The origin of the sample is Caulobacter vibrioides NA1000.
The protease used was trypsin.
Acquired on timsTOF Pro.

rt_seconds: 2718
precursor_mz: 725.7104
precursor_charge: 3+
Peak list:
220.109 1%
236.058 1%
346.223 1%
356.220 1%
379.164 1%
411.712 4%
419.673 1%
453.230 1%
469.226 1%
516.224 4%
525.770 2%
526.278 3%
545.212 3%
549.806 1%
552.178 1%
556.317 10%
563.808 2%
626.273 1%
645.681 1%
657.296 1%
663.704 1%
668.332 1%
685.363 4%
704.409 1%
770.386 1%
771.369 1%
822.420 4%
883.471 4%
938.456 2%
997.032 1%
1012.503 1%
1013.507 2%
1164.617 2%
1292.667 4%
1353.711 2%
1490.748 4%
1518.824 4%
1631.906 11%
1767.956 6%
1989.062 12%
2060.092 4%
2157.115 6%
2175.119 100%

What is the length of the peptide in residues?
19 residues in total.

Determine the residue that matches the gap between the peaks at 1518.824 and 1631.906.
Observed difference: 113.082. Matching residue: leucine or isoleucine (L/I). Residue mass: 113.084.

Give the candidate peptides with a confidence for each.
1. DAGYHLLIELIDHEGPQVR (confidence 99%)

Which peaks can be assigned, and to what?
2175.119 precursor+ | 1989.062 y17+ | 1631.906 y14+ | 556.317 y5+ | 1292.667 y11+ | 822.420 y7+ | 2060.092 y18+ | 1518.824 y13+ | 685.363 y6+ | 1490.748 b13+ | 411.712 y7++ | 883.471 b8+ | 1353.711 b12+ | 1013.507 b9+ M+1 | 525.770 y9++ | 1012.503 b9+ | 469.226 y8++ | 668.332 y6-NH3+ | 356.220 int(LIE) | 770.386 b7+ | 657.296 b6+

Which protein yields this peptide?
SalR-family ligand-binding transcriptional regulator (CCNA_02401, A0A0H3CAD0), residues 99 to 117.